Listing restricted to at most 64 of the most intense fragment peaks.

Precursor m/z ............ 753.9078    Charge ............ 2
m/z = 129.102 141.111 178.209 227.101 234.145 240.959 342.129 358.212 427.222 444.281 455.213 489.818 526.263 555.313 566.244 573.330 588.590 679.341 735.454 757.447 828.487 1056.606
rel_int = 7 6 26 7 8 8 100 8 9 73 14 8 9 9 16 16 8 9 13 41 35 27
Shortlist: {"(pyro)-QLPEDLAAIEPLSK": "99%"}
PTMs: cyclisation to pyroglutamate on the N-terminus; Calculated mass: 1505.7977 Da; Mass error: +2.2 ppm; Order not shown by the fragments: Q1-E4, A8-I9, P11-L12, S13-K14
Marked peaks: {"int. PED": 342.129, "y4": 444.281, "y7": 757.447, "y8": 828.487, "y10": 1056.606, "b5": 566.244, "y5": 573.330, "int. LPED": 455.213, "y5-H2O": 555.313, "int. EPLS": 427.222, "b6": 679.341, "y2": 234.145, "y1-H2O": 129.102}

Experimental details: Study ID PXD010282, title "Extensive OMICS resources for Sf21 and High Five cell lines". Organisms in this study: Spodoptera frugiperda and Trichoplusia ni. Sample conditions: strain: High Five; material: cells; extract: tryptic peptides, high pH reversed-phase prefractionated; method: MaxQuant Andromeda peak list, HCD FTMS. enzyme=trypsin. Charge deconvolution was applied to those fragments whose charge was readable.